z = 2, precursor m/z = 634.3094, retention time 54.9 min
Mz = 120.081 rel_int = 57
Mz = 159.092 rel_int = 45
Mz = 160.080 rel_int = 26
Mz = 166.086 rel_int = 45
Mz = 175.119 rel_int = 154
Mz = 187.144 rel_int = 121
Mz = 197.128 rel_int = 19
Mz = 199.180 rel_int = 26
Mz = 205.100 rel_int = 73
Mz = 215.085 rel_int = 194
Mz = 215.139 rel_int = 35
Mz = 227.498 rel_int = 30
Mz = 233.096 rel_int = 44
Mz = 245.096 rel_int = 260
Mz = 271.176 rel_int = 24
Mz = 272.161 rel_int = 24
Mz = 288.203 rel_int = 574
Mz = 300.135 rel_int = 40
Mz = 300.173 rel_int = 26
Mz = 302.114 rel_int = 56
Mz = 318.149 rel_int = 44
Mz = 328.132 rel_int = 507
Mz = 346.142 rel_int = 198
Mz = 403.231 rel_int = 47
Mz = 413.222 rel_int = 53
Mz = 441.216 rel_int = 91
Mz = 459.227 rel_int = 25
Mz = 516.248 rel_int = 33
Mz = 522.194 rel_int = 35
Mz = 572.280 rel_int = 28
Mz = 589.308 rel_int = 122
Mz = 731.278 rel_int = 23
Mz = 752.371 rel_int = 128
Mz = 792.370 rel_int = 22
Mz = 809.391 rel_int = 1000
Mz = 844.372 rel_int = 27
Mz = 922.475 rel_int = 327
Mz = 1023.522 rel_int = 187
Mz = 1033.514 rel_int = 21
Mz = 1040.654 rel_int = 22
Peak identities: 175.119: y_1; 288.203: y_2; 403.231: y_3; 589.308: y_4; 752.371: y_5; 809.391: y_6; 922.475: y_7; 1023.522: y_8; 245.096: b_2; 346.142: b_3; 459.227: b_4; 516.248: b_5; 271.176: y_2-NH3; 572.280: y_4-NH3; 792.370: y_6-NH3; 328.132: b_3-H2O; 441.216: b_4-H2O; 318.149: a_3; 187.144: internal TL-CO; 197.128: internal TL-H2O; 205.100: internal MT-CO; 215.085: internal MT-H2O; 215.139: internal TL; 233.096: internal MT; 272.161: internal TLG; 302.114: internal WD; 522.194: internal GYWD; 159.092: imm(W)
Suggested sequence: (+42.01)-AMTLGYWDIR [secure]
PTMs: acetylation on the N-terminus | Chemical formula: C58H86N14O16S | Monoisotopic mass: 1266.6067 Da | Intensity explained: 92% | Cleavages seen: 8 of 9 | Residues the ladder does not order: A1-M2

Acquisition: Species: Bos taurus. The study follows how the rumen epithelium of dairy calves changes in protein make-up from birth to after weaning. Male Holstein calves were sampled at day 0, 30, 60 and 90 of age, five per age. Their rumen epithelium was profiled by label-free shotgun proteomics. Sample details: strain: Holstein; material: rumen epithelium. The enzyme used for digestion was trypsin. Which instrument and fragmentation? Q Exactive HF and HCD.